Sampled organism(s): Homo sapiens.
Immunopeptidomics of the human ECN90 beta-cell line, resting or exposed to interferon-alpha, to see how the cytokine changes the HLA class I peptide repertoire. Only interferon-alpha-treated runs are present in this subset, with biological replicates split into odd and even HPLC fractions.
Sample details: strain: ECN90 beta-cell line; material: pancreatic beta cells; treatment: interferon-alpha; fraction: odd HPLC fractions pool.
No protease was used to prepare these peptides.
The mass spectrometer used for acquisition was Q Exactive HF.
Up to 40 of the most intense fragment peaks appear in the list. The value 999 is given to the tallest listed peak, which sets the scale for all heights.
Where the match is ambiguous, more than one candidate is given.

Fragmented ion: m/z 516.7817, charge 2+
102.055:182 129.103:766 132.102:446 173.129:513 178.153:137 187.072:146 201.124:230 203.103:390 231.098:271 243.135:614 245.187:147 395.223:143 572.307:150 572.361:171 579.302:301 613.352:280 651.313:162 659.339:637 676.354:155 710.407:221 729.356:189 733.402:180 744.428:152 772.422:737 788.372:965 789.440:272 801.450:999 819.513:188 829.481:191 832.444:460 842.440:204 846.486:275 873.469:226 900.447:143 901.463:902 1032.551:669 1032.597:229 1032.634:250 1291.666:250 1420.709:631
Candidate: SLNESKIEI [98%]
Theoretical neutral mass: 1031.5499 Da | Error: -1.0 ppm | Explained intensity: 36% | Bonds covered: 4 of 8 | Species: Homo sapiens | Neutral mass: 1031.549 Da
Peak annotations:
* 102.06 = immonium E
* 132.10 = y1+
* 173.13 = a2+
* 201.12 = b2+
* 243.14 = y2-H2O+
* 659.34 = b6+
* 744.43 = a7+
* 772.42 = b7+
* 832.44 = y7+
* 873.47 = a8+
* 901.46 = b8+